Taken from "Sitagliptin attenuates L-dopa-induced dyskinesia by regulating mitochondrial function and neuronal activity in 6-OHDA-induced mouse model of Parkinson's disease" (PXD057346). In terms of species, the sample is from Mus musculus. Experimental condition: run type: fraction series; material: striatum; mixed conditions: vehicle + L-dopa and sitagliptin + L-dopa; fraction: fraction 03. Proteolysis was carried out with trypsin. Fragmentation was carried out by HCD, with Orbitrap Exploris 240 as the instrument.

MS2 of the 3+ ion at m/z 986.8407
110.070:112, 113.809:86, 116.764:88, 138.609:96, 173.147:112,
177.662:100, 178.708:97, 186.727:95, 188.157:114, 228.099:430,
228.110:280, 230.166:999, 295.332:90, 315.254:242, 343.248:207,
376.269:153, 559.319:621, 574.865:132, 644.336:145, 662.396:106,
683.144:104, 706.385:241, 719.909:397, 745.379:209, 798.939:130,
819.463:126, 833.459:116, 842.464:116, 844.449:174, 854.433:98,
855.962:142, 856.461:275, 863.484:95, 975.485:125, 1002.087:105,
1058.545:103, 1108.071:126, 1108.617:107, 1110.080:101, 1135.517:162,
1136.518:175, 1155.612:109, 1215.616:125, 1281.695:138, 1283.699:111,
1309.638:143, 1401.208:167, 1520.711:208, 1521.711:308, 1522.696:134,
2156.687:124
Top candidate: [+229.1629]-ITDFIK[+229.1629]FDTGNLC[+57.0215]MVTGGANLGR
Match confidence: 0.90
Calculated mass: 2957.5509 Da; Intensity explained: 55%; Backbone bonds with an ion: 13 of 22; From protein: Small ribosomal subunit protein eS4 (Rps4x, P62702); Location: 169-191; Residues whose order the peaks leave open: T2-D3, K6-F7, T9-G10, G17-R23
Fragment annotation: whole tag at 230.166 | a1 at 315.254 | b1 at 343.248 | b3 at 559.319 | y7 at 644.336 | b7^2 at 662.396 | b4 at 706.385 | b8^2 at 719.909 | y8 at 745.379 | b10^2 at 798.939 | b5 at 819.463 | y9 at 844.449 | b11^2 at 855.962 | b11^2 M+1 at 856.461 | y10 at 975.485 | y11 at 1135.517 | y11 M+1 at 1136.518 | y15 at 1520.711 | y15 M+1 at 1521.711